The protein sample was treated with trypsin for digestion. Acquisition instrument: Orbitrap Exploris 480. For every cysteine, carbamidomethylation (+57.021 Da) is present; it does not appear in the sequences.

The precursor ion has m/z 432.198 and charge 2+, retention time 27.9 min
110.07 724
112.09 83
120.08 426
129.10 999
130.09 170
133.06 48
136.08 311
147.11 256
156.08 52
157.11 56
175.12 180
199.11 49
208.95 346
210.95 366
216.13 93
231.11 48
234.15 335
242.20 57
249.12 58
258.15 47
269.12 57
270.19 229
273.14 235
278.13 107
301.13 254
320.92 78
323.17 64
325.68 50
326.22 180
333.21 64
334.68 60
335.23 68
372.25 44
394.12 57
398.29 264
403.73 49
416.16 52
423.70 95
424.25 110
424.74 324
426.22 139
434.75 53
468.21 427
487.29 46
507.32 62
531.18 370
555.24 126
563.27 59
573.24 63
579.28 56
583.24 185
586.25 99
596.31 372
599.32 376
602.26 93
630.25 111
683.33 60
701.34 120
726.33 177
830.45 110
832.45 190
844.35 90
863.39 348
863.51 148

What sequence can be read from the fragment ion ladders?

With m/z 432.198 and charge 2+, the precursor has a neutral mass of 862.381 Da.

Series: y; read from: C-terminus; start: water plus a proton (19.018):
y1 147.11: +128.09 = K
y2 234.15: +87.04 = S
y3 333.21: +99.06 = V
y5 563.27: +230.06 = possibly D + D
y6 726.33: +163.06 = Y
Step from the final y ion to the whole peptide (MH+): 137.06 = H

From the N-terminus, the b series, with one proton (1.007) as its origin:
b2 301.13: +300.12 = a gap that fits H + Y, or N + W (order open)
b3 416.16: +115.03 = D
b4 531.18: +115.02 = D
b5 630.25: +99.07 = V
The last b ion falls 215.13 short of MH+ minus water, which corresponds to a gap that fits K + S (order open)

The matched sequence, HYDDVSK, has a theoretical mass of 862.382 Da.

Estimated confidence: 0.99
Fragment assignments:
* 129.10 = y1-H2O
* 110.07 = immonium H
* 531.18 = b4
* 863.39 = p
* 234.15 = y2
* 136.08 = immonium Y
* 147.11 = y1
* 301.13 = b2
* 273.14 = a2
* 726.33 = y6
* 130.09 = y1-NH3
* 630.25 = b5
* 216.13 = y2-H2O
* 602.26 = a5
* 333.21 = y3
* 563.27 = y5
* 394.12 = int. YDD
* 416.16 = b3